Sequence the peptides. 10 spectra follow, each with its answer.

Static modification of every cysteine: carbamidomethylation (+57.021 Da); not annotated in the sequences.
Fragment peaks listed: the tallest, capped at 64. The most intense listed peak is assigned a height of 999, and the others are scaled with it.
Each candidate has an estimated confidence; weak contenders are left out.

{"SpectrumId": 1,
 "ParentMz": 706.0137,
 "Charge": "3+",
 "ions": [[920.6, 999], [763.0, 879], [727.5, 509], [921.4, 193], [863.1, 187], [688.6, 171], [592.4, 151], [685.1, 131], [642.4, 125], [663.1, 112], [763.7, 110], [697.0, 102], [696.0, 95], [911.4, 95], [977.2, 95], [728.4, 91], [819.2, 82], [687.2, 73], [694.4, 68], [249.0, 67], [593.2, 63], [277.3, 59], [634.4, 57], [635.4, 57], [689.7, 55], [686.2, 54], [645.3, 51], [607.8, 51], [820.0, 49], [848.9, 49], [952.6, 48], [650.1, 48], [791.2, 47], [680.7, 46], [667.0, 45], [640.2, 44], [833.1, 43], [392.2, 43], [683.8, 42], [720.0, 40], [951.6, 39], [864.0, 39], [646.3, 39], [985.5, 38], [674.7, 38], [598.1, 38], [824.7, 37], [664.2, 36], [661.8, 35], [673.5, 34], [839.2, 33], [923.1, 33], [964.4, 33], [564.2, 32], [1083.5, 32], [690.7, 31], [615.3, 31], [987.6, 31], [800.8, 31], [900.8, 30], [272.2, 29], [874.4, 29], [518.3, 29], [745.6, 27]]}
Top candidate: YLDSLAGLWCTALGGHEPR [99%]
Formula: C94H142N26O28S
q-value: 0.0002
From protein: Uncharacterized protein (KP509_33G063600, A0A8T2QQI0)
Location: 87-105
Observed mass: 2115.019 Da
Peaks accounted for: y2 = 272.2 | b2 = 277.3 | b3 = 392.2 | b5 = 592.4 | b5 iso1 = 593.2 | y11²⁺ = 642.4 | b6 = 663.1 | b6 iso1 = 664.2 | y13²⁺ = 727.5 | y14²⁺ = 763.0 | y16²⁺ = 863.1 | y17-H2O²⁺ = 911.4 | y17²⁺ = 920.6 | b17²⁺ = 923.1 | y18²⁺ = 977.2

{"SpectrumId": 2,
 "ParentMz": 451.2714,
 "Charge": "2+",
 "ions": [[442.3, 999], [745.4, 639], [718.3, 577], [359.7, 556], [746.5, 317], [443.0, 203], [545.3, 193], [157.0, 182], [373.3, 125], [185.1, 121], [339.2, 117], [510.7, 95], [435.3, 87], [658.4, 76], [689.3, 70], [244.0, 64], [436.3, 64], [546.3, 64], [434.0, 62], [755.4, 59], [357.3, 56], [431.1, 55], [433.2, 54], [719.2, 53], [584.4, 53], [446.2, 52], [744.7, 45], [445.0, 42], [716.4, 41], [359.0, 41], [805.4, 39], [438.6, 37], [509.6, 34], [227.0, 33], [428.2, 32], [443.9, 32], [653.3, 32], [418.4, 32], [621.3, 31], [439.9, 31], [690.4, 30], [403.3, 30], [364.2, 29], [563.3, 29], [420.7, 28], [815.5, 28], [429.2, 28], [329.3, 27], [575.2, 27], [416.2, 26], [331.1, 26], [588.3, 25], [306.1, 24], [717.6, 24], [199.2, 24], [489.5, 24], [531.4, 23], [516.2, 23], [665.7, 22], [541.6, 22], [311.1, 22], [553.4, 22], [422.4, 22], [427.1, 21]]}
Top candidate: GVSLVDALK [99%]
Formula: C40H72N10O13
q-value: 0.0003
From protein: Phosphoinositide phospholipase C (KP509_05G054300, A0A8T2UNS7)
Location: 319-327
Observed mass: 900.528 Da
Peaks accounted for: b2 = 157.0 | b3 = 244.0 | y3 = 331.1 | b4-H2O = 339.2 | b4 = 357.3 | y7²⁺ = 373.3 | precursor-H2O²⁺ = 442.3 | y4 = 446.2 | y5 = 545.3 | y5 iso1 = 546.3 | b6-H2O = 553.4 | y6 = 658.4 | y7 = 745.4 | y7 iso1 = 746.5 | b8 = 755.4

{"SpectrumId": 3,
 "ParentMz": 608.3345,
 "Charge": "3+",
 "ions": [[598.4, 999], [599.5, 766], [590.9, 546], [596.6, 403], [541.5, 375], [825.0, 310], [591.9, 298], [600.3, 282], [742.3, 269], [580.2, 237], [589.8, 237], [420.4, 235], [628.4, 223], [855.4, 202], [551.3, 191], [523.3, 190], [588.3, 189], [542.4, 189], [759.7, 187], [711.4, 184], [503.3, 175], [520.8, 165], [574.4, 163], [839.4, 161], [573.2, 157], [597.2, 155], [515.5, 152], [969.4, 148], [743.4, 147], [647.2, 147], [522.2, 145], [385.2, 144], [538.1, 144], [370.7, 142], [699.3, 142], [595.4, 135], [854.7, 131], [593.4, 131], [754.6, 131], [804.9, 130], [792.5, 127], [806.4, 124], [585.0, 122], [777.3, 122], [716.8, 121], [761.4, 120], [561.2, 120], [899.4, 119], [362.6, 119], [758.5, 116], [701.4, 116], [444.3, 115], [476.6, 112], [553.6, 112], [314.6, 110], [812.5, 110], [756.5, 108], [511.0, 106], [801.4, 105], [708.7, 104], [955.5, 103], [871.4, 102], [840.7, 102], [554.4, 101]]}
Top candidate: RPSWIGAALENPSVAVR [98%]
Formula: C81H131N25O23
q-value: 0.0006
From protein: AT1G65230-like protein (KP509_16G038200, A0A8T2T287)
Location: 143-159
Observed mass: 1821.982 Da
Peaks accounted for: b8²⁺ = 420.4 | y4 = 444.3 | b10²⁺ = 541.5 | b11²⁺ = 598.4 | y6 = 628.4 | y7 = 742.3 | y7 iso1 = 743.4 | b16²⁺ = 825.0 | b8 = 839.4 | y8 = 871.4

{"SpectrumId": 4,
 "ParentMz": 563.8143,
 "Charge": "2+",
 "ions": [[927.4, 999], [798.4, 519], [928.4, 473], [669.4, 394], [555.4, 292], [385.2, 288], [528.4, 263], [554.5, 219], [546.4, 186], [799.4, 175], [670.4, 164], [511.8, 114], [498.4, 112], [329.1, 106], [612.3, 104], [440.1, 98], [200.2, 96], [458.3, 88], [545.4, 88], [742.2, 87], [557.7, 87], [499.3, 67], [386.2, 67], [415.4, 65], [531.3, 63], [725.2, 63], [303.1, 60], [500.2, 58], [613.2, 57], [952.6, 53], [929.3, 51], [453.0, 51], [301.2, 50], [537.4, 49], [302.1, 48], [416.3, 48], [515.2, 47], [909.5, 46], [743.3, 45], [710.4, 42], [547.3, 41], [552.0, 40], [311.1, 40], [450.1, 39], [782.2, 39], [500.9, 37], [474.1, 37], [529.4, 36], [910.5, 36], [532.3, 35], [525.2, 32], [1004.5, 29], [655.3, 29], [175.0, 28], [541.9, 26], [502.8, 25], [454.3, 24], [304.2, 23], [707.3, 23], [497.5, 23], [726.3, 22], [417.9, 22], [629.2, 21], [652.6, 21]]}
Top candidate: AKEEGNLPLR [99%]
Formula: C48H83N15O16
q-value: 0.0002
From protein: 6-phosphogluconate dehydrogenase, decarboxylating (KP509_22G077800, A0A8T2S9H1)
Location: 49-58
Observed mass: 1125.614 Da
Peaks accounted for: y1 = 175.0 | b2 = 200.2 | a3 = 301.2 | b3-H2O = 311.1 | b3 = 329.1 | y3 = 385.2 | y3 iso1 = 386.2 | b4-H2O = 440.1 | b4 = 458.3 | y4 = 498.4 | b5 = 515.2 | y9²⁺ = 528.4 | precursor-H2O²⁺ = 554.5 | y5 or b6-NH3 = 612.3 | b6 = 629.2 | y6 = 669.4 | y6 iso1 = 670.4 | b7-NH3 = 725.2 | b7-NH3 iso1 = 726.3 | b7 = 742.2 | b7 iso1 = 743.3 | y7 = 798.4 | y7 iso1 = 799.4 | y8-H2O = 909.5 | y8 = 927.4 | y8 iso1 = 928.4 | b9 = 952.6

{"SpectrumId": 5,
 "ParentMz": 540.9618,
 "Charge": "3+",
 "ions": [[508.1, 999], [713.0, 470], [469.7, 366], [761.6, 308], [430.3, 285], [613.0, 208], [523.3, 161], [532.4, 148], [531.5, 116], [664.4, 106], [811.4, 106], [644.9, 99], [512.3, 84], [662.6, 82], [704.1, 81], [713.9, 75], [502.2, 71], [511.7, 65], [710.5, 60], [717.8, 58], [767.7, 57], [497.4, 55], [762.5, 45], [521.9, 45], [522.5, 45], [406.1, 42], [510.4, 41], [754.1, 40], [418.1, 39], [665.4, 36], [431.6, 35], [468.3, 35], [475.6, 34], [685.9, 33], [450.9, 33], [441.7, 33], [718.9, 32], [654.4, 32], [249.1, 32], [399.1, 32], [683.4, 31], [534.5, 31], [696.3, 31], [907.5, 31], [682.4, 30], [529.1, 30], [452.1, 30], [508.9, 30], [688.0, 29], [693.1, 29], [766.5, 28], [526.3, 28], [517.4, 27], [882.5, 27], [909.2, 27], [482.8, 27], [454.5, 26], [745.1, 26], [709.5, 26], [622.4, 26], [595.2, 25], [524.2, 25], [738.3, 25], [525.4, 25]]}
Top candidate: VPTVTELALAEHQGR [99%]
Formula: C70H117N21O23
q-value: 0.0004
From protein: NAD(P)H dehydrogenase (quinone) (KP509_23G056500, A0A8T2S0Q5)
Location: 237-251
Observed mass: 1619.864 Da
Peaks accounted for: y13-H2O³⁺ = 469.7 | y4 = 497.4 | y14³⁺ = 508.1 | y11²⁺ = 613.0 | y12²⁺ = 662.6 | y13-H2O²⁺ = 704.1 | y13²⁺ = 713.0 | y14²⁺ = 761.6 | b8 = 811.4

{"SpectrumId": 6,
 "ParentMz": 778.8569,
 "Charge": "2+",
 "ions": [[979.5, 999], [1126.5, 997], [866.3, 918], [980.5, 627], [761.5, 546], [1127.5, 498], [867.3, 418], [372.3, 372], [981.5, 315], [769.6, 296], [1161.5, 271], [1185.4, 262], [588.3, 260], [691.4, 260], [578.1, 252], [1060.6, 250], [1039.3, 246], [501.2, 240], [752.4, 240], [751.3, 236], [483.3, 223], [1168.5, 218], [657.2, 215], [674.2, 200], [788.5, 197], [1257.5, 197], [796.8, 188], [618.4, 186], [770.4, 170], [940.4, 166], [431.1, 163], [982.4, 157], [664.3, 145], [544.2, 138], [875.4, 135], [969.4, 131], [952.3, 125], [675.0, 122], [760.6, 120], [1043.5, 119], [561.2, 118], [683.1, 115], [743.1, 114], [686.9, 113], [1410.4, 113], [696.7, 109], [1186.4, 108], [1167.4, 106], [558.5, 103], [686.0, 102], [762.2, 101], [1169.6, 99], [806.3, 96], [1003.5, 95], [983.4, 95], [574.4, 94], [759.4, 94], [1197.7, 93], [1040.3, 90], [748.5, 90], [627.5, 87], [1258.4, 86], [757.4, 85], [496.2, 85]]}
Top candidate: ANNMFIDYSEPQK [99%]
Formula: C68H101N17O23S
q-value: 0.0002
From protein: Aconitate hydratase (KP509_20G029300, A0A8T2SEQ8)
Location: 432-444
Observed mass: 1555.699 Da
Peaks accounted for: y3 = 372.3 | b4 = 431.1 | y4 = 501.2 | b5-NH3 = 561.2 | b5 = 578.1 | y5 = 588.3 | b6-NH3 = 674.2 | b6 = 691.4 | y6 = 751.3 | b7 = 806.3 | y7 = 866.3 | y7 iso1 = 867.3 | b8-NH3 = 952.3 | b8 = 969.4 | y8 = 979.5 | y8 iso1 = 980.5 | b9-NH3 = 1039.3 | b9-NH3 iso1 = 1040.3 | y9 = 1126.5 | y9 iso1 = 1127.5 | b10-H2O = 1167.4 | b10-NH3 = 1168.5 | b10-NH3 iso1 = 1169.6 | b10 = 1185.4 | b10 iso1 = 1186.4 | y10 = 1257.5 | y10 iso1 = 1258.4

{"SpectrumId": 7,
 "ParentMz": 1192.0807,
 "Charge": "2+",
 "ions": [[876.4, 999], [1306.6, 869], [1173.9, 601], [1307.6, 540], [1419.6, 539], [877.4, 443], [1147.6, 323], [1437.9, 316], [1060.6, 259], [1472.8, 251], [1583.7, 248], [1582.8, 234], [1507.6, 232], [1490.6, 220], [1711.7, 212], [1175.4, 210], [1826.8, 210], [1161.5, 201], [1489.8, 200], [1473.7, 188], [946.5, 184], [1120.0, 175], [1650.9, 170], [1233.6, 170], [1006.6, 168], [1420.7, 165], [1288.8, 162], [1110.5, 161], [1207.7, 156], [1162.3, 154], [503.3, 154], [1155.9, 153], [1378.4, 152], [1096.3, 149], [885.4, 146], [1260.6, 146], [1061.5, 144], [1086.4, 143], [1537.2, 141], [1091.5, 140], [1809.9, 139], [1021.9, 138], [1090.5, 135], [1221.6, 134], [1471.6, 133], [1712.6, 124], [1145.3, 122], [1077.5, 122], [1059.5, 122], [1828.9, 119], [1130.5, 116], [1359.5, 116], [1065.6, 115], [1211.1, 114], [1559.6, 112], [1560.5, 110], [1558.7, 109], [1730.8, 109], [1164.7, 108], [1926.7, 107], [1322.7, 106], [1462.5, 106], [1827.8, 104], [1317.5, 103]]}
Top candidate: QELSVDEYITDTLPFEEINK [90%]
Formula: C106H163N23O39
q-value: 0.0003
From protein: Enoyl reductase (ER) domain-containing protein (KP509_07G087600, A0A8T2UKD5)
Location: 345-364
Observed mass: 2382.147 Da
Peaks accounted for: y4 = 503.3 | y7 = 876.4 | y7 iso1 = 877.4 | b9-H2O = 1059.5 | b9-NH3 = 1060.6 | b9-NH3 iso1 = 1061.5 | b9 = 1077.5 | y9 = 1090.5 | b10-NH3 = 1161.5 | b10-NH3 iso1 = 1162.3 | y11 = 1306.6 | y11 iso1 = 1307.6 | y12 = 1419.6 | y12 iso1 = 1420.7 | b13-NH3 = 1490.6 | b13 = 1507.6 | y13 = 1582.8 | y13 iso1 = 1583.7 | y14 = 1711.7 | y14 iso1 = 1712.6 | y15 = 1826.8 | y15 iso1 = 1827.8

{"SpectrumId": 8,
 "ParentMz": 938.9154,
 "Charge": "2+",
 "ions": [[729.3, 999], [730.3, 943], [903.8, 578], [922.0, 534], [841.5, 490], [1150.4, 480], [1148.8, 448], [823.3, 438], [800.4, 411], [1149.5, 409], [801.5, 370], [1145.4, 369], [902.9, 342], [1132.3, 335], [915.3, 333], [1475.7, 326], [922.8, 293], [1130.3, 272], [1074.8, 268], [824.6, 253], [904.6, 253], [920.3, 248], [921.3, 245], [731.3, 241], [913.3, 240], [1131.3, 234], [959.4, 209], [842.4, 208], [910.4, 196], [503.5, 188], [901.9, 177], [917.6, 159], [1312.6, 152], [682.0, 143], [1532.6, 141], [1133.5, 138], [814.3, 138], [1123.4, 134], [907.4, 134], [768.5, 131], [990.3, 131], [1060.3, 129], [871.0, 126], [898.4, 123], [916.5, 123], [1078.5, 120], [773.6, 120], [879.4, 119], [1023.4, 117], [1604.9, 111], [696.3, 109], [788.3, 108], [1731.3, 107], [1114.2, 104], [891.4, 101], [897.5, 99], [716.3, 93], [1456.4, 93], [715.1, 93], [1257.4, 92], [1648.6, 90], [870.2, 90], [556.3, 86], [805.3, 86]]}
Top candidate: MVNSGDEADSAAPEVEQK [90%]
Formula: C75H121N21O33S
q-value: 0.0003
From protein: Ubiquitin carboxyl-terminal hydrolase (KP509_24G012200, A0A8T2RSI9)
Location: 387-404
Observed mass: 1875.816 Da
Peaks accounted for: y4 = 503.5 | b7-H2O = 715.1 | b7-NH3 = 716.3 | y6 = 729.3 | y7 = 800.4 | b11-NH3 = 1060.3 | b12-H2O = 1130.3 | b12-H2O iso1 = 1131.3 | y15 = 1532.6

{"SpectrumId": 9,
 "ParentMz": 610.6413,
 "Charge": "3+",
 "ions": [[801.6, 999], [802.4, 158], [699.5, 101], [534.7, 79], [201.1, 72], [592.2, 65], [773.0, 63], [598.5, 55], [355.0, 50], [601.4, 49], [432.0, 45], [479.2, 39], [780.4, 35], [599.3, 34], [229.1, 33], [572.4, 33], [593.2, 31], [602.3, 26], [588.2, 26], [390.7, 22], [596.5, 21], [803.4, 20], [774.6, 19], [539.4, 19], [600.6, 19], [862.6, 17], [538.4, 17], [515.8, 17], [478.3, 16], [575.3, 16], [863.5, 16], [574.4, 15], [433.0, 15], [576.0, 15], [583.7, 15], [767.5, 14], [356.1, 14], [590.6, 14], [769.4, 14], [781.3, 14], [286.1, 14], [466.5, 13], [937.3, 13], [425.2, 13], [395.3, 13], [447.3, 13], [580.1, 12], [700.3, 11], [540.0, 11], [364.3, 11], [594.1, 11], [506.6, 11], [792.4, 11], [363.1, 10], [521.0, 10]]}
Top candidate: DIGFM(ox)EEVIPNHVSVK [90%]
Formula: C81H128N20O26S
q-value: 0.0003
From protein: Carbamoyl phosphate synthase arginine-specific large chain, chloroplastic (KP509_04G106800, A0A8T2V0C5)
Location: 1017-1032
Observed mass: 1828.902 Da
Peaks accounted for: a2 = 201.1 | y7²⁺ = 390.7 | y14³⁺ = 534.7 | y15³⁺ = 572.4 | y12²⁺ = 699.5 | y13²⁺ = 773.0 | y7 = 780.4 | y7 iso1 = 781.3 | y14²⁺ = 801.6

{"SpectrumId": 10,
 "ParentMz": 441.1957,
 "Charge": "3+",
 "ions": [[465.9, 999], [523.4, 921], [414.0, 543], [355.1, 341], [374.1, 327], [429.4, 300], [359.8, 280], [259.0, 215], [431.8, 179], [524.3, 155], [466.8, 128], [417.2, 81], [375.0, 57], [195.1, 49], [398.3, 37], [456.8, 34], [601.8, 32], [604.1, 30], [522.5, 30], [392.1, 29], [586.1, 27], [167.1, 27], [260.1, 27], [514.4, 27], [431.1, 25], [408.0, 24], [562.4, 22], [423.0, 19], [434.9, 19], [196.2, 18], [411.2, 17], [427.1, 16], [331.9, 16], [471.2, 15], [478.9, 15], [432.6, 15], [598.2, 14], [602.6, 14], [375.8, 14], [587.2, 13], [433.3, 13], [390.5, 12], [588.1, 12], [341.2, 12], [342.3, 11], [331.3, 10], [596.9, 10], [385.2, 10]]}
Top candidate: EM(ox)DPDGHIYTK [99%]
Formula: C56H84N14O21S
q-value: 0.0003
From protein: Heterokaryon incompatibility domain-containing protein (KP509_17G057800, A0A8T2SX82)
Location: 71-81
Observed mass: 1320.565 Da
Peaks accounted for: b2-H2O = 259.0 | y6²⁺ = 359.8 | b3-H2O = 374.1 | b3-H2O iso1 = 375.0 | b3 = 392.1 | y7²⁺ = 417.2 | y8²⁺ = 465.9 | y9²⁺ = 523.4 | b5-H2O = 586.1 | b5-H2O iso1 = 587.2 | b5 = 604.1

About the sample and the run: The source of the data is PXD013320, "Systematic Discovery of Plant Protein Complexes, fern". organism=Ceratopteris richardii. The proteins were cleaved with trypsin. For these measurements the instrument was Orbitrap Fusion. Fragment m/z values are accurate only to about 0.5.